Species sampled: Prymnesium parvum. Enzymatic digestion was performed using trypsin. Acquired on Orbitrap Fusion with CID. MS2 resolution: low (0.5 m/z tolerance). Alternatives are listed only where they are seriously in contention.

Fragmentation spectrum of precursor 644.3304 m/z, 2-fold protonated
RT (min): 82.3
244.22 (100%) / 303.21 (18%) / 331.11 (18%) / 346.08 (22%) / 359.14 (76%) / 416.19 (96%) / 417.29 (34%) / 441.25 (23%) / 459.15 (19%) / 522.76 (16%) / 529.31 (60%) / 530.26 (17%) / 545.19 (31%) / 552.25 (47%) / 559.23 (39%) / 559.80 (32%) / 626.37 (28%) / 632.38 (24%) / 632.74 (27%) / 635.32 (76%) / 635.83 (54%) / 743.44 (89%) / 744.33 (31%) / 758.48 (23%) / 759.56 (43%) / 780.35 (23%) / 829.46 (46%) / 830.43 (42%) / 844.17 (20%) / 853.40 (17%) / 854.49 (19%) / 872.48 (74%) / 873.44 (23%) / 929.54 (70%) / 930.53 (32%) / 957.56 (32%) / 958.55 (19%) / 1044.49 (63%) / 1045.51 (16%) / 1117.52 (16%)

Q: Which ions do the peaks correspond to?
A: y2 244.22; a3 303.21; b3 331.11; y3 359.14; y4 416.19; y4 isotope 417.29; y5 529.31; y5 isotope 530.26; b5 545.19; y10++ 559.23; p-H2O++ 635.32; y7 743.44; y7 isotope 744.33; b8-H2O 854.49; b8 872.48; b8 isotope 873.44; b9 929.54; b9 isotope 930.53; y9 957.56; y9 isotope 958.55; b10 1044.49; b10 isotope 1045.51; y10 1117.52

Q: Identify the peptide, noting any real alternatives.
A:
1) GLC[Carbamidomethyl]DVTLLGDPK (confidence 0.99)

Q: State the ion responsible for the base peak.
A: Identity of m/z 244.22: y2 - the last 2 residues (PK), charge 1+.